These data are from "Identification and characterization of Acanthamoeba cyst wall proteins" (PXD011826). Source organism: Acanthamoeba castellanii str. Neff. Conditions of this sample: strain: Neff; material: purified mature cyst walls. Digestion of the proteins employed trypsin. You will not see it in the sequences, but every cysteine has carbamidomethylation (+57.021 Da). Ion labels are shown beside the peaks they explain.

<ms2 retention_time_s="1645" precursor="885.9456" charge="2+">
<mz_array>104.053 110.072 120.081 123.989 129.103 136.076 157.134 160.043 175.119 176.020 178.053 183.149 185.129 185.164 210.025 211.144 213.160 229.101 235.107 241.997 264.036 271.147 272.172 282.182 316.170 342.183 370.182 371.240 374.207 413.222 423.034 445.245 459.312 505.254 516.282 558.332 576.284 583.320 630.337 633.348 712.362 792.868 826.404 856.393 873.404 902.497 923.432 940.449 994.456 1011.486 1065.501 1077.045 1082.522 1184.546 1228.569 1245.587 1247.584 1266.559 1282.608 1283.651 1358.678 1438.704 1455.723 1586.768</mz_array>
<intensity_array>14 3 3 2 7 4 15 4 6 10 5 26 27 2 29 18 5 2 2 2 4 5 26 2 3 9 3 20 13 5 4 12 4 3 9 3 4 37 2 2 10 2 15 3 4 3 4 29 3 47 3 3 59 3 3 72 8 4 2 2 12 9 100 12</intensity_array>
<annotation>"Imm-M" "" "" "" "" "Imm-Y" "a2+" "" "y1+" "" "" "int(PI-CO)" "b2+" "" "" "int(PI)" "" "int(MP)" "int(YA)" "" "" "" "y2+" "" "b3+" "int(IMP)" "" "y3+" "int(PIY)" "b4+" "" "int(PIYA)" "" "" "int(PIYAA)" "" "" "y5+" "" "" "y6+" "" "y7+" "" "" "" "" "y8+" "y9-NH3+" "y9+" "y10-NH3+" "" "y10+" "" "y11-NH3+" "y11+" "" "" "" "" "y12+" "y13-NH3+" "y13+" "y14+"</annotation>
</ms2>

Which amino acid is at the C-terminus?
That is arginine (R).

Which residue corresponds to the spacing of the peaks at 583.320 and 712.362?
The spacing of 129.042 matches glutamate (E), whose residue mass is 129.043.

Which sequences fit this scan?
- AIMPIYAANNEPDVPR (almost certain)